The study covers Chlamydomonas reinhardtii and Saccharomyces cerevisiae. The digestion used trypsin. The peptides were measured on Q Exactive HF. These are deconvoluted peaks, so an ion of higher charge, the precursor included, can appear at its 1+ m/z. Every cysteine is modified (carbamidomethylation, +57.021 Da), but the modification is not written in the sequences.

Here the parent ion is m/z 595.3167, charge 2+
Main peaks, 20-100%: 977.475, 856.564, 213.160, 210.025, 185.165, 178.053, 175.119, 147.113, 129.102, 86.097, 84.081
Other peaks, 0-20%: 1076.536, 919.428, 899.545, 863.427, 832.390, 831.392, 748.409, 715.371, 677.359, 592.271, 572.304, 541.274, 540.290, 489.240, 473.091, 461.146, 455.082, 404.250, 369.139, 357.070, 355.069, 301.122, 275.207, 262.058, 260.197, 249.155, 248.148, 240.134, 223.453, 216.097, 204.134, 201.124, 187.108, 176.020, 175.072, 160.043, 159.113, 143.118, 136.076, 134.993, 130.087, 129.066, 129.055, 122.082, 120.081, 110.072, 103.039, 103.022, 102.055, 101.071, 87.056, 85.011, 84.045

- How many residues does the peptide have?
  A total of 10 residues.

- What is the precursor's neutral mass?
  First m/z − 1.00728, then × 2: 1188.619 Da.

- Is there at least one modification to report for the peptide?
  Negative.

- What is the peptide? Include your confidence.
  LVNDACIEKK
Match confidence: 99%

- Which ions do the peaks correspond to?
  y1 (147.113); y2 (275.207); y3 (404.250); y5 (677.359); y6 (748.409); y7 (863.427); y8 (977.475); y8(2+) (489.240); y9 (1076.536); b2 (213.160); y1-H2O (129.102); y1-NH3 (130.087); a2 (185.165); internal NDAC (461.146); immonium E-H2O (84.045); immonium K-NH3 (84.081); immonium L/I (86.097); immonium N (87.056); immonium E (102.055)